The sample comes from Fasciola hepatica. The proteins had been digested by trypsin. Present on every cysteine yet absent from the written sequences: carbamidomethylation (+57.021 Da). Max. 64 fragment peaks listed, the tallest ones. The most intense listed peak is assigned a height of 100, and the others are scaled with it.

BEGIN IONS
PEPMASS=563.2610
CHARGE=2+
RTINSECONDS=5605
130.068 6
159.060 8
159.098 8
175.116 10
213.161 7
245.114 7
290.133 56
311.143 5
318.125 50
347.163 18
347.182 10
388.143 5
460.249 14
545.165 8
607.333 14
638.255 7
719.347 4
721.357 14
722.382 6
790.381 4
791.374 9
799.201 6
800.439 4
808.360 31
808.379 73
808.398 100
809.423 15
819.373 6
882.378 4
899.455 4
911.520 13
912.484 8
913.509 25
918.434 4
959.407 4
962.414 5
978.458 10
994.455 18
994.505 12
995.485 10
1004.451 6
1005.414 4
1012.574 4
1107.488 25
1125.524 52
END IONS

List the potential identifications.
MWSNFLGDR (confidence 99%)

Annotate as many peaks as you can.
175.12: y1, 290.13: a2, 318.13: b2, 347.16: y3, 460.25: y4, 721.36: y6, 790.38: y7-H2O, 791.37: y7-NH3, 808.40: y7, 994.46: y8

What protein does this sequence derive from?
Glutathione S-transferase class-mu 26 kDa isozyme 51 (P30112), residues 132 to 140 (shared; other genes: 4).